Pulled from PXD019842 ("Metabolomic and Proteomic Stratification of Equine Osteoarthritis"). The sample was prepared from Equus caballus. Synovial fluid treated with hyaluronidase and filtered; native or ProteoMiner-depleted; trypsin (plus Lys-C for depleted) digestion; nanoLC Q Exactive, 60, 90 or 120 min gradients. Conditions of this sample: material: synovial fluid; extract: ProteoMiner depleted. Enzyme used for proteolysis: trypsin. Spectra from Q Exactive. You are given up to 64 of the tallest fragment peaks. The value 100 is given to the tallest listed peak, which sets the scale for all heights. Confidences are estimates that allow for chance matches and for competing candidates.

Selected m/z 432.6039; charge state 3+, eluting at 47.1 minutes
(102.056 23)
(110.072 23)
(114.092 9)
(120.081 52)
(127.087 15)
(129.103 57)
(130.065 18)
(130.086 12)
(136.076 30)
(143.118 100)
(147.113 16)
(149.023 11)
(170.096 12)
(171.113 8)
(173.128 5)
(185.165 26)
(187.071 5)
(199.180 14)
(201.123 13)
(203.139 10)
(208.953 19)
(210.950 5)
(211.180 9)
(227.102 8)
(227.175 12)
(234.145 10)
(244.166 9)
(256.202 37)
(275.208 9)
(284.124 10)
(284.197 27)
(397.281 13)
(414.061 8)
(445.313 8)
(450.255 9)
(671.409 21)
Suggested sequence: [Carbamidomethyl]-LLLVEPEGIKK
Confidence in the match: 85%
Mods: carbamidomethylation on the N-terminus
Error: +3.0 ppm
Intensity explained: 51%
Bond coverage: 7 of 10
Protein: Alpha-2-macroglobulin (A2M, F6QAD8)
Protein positions: 897-907
Residues the ladder does not order: V4-E5, P6-E7, G8-I9
Assigned peaks: a1+ 143.118 | y1-H2O+ 129.103 | a2+ 256.202 | b2+ 284.197 | imm. E 102.056 | y6+ 671.409 | y1+ 147.113 | b3+ 397.281 | y1-NH3+ 130.086 | internal-PEG 284.124 | y2+ 275.208 | b1+ 171.113 | y4+ 445.313